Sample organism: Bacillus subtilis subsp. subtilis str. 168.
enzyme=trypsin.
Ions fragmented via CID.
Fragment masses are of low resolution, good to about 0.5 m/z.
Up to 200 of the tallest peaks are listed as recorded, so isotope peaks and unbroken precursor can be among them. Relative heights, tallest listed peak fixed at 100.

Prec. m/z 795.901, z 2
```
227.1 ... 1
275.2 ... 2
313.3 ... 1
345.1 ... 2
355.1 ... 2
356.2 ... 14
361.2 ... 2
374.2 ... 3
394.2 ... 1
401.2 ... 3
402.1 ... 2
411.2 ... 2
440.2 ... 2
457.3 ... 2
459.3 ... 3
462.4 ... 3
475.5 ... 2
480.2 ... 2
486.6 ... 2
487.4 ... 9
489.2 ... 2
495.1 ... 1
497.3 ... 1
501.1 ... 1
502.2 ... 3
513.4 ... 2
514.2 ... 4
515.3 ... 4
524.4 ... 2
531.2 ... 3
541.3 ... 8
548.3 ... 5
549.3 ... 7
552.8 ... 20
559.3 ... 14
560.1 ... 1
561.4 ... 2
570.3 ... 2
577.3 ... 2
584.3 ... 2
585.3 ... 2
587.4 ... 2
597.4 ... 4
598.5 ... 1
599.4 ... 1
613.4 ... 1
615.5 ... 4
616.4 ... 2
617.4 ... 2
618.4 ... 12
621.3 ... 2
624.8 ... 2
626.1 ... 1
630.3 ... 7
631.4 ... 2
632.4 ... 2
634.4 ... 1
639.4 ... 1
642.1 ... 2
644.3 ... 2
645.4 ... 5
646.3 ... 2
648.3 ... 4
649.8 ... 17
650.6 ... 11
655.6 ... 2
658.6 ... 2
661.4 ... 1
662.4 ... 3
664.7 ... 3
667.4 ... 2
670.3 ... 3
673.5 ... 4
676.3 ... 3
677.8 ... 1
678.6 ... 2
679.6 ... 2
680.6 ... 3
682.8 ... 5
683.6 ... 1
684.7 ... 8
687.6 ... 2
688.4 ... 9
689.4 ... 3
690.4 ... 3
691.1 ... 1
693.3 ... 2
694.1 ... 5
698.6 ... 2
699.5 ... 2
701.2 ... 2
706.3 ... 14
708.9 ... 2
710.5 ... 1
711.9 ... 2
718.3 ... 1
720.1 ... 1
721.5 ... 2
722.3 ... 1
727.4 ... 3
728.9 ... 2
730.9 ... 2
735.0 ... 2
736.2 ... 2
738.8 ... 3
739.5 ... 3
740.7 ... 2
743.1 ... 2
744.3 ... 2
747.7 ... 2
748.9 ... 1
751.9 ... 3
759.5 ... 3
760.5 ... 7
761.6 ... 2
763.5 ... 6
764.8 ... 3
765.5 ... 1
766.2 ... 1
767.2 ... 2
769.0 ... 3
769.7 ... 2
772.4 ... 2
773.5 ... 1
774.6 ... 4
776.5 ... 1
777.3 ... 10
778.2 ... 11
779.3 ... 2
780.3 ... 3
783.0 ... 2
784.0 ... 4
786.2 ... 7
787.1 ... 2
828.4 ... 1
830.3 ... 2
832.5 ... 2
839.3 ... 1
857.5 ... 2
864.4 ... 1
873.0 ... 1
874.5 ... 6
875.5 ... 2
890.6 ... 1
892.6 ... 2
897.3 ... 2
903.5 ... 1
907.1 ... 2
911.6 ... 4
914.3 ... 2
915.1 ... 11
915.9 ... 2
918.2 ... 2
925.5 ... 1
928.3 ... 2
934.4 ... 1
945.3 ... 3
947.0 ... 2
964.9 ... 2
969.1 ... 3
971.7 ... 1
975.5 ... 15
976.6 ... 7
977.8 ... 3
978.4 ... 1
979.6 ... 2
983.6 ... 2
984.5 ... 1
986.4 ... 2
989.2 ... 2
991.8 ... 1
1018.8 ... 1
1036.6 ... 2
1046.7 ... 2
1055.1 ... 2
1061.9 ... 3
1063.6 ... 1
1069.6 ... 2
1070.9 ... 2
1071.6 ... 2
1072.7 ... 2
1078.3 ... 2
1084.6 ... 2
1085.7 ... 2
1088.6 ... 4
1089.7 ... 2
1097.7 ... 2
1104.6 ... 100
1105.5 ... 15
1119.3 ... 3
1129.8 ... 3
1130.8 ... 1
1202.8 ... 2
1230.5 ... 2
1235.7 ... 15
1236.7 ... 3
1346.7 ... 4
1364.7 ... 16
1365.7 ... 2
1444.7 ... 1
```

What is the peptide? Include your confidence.
IIEMPDESDVTTIK (0.99)

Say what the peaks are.
b3 = 356.2, a4 = 459.3, y4 = 462.4, b4 = 487.4, y10²⁺ = 552.8, y5 = 561.4, y11²⁺ = 618.4, y6 = 676.3, y7 = 763.5, y8-H2O = 874.5, y8 = 892.6, y10 = 1104.6, y10+i = 1105.5, y11 = 1235.7, y11+i = 1236.7, y12-H2O = 1346.7, y12 = 1364.7, y12+i = 1365.7

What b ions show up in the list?
b3 and b4.

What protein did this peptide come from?
SPbeta prophage-derived uncharacterized HTH-type transcriptional regulator YopO (yopO, O34791), residues 33 to 46.

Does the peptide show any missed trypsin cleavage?
The peptide contains none.